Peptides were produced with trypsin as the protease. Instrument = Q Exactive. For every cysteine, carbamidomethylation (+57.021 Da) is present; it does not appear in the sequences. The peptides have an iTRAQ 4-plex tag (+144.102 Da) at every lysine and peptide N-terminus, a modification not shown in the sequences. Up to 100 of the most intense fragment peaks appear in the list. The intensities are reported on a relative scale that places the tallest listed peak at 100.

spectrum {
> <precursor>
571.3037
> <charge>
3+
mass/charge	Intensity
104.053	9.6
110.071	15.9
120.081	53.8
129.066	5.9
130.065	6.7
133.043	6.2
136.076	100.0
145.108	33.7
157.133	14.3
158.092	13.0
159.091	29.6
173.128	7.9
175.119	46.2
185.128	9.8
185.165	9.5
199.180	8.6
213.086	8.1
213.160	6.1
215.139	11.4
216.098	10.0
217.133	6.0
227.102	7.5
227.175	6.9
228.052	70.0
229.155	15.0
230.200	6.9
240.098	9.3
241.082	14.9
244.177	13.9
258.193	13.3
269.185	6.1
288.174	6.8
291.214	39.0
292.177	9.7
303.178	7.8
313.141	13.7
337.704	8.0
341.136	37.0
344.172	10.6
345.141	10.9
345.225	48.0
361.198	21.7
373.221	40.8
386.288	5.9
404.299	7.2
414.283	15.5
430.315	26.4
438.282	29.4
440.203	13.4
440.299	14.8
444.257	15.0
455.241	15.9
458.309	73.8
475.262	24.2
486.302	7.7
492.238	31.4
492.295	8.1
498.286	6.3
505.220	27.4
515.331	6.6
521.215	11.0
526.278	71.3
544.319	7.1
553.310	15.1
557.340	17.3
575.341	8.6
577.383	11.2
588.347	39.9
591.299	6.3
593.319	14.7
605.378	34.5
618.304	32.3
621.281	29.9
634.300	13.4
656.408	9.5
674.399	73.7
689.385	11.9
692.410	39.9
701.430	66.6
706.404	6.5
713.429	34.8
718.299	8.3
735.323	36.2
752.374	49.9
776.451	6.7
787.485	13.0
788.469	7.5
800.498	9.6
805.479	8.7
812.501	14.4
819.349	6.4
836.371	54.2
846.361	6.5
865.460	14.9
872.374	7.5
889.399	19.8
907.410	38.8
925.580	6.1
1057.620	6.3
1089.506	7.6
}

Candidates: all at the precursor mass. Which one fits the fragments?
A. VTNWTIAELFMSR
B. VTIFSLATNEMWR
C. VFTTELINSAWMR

B fits best. Match counts for b and y ions: 3 for A, 12 for B and 4 for C.

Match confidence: 99%
Explained peaks:
m/z 104.053: immonium M
m/z 120.081: immonium F
m/z 145.108: cleaved tag
m/z 158.092: y1-NH3
m/z 159.091: immonium W
m/z 175.119: y1
m/z 244.177: b1
m/z 344.172: y2-NH3
m/z 345.141: int TNE
m/z 345.225: b2
m/z 361.198: y2
m/z 430.315: a3
m/z 440.299: b3-H2O
m/z 458.309: b3
m/z 492.238: y3
m/z 577.383: a4
m/z 605.378: b4
m/z 621.281: y4
m/z 674.399: b5-H2O
m/z 692.410: b5
m/z 718.299: y5-NH3
m/z 735.323: y5
m/z 787.485: b6-H2O
m/z 819.349: y6-NH3
m/z 836.371: y6
m/z 889.399: y7-H2O
m/z 907.410: y7
m/z 1089.506: y9-H2O